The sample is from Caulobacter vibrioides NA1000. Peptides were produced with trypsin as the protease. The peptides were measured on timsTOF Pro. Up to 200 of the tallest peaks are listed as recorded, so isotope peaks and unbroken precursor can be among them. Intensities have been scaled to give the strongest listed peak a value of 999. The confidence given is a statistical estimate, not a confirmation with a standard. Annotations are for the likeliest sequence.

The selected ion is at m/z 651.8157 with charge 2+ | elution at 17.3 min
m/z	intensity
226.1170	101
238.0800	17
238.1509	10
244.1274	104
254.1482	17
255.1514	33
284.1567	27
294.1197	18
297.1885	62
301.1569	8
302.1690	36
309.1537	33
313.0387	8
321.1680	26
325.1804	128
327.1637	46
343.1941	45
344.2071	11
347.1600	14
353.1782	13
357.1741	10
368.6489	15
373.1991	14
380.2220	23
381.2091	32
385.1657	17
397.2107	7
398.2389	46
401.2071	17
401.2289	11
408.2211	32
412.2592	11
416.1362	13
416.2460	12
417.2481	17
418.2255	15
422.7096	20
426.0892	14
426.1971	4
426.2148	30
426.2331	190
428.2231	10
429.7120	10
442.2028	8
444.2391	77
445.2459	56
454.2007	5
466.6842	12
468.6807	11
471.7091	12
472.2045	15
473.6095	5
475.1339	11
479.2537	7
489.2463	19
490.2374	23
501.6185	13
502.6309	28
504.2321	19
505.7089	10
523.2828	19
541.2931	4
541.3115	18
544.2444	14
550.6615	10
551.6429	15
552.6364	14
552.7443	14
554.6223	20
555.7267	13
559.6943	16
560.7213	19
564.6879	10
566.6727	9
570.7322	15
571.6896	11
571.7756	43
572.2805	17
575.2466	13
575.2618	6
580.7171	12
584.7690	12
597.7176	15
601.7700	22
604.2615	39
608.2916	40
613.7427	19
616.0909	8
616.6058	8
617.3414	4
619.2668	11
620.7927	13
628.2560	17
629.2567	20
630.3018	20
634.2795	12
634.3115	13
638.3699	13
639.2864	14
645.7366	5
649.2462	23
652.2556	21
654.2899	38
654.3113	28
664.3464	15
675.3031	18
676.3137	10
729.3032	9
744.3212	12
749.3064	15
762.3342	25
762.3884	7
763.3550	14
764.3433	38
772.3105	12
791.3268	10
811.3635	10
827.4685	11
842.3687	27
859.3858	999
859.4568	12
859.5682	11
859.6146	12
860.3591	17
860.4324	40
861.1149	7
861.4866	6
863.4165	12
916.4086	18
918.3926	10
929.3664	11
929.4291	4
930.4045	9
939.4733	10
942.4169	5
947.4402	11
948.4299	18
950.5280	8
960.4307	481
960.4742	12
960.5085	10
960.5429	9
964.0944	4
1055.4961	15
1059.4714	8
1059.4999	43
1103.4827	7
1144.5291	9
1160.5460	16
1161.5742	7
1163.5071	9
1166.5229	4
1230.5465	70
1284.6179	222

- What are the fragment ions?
  - 347.1600: y3+ +DGR
- 489.2463: y5+ +AA
- 604.2615: y6+ +D
- 675.3031: y7+ +A
- 762.3342: y8+ +S
- 859.3858: y9+ +P
- 960.4307: y10+ +T
- 1059.4999: y11+ +V
- 1160.5460: y12+ +T
- 244.1274: b3+ +AAT
- 343.1941: b4+ +V
- 444.2391: b5+ +T
- 541.2931: b6+ +P
- 744.3212: y8-H2O+
- 842.3687: y9-NH3+
- 942.4169: y10-H2O+
- 471.7091: y10-H2O++
- 472.2045: y10-NH3++
- 571.7756: y12-H2O++
- 226.1170: b3-H2O+
- 325.1804: b4-H2O+
- 426.2331: b5-H2O+
- 523.2828: b6-H2O+
- 416.2460: a5+
- 284.1567: int. TVT-H2O
- 302.1690: int. TVT
- 357.1741: int. TPSA
- 572.2805: y12-H2O++ isotope

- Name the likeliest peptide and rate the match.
    AATVTPSADAADGR (confident)

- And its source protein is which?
  N-succinylarginine dihydrolase 2 (astB2, Q9A7W1), residues 112 to 125.

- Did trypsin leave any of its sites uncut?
  There are none.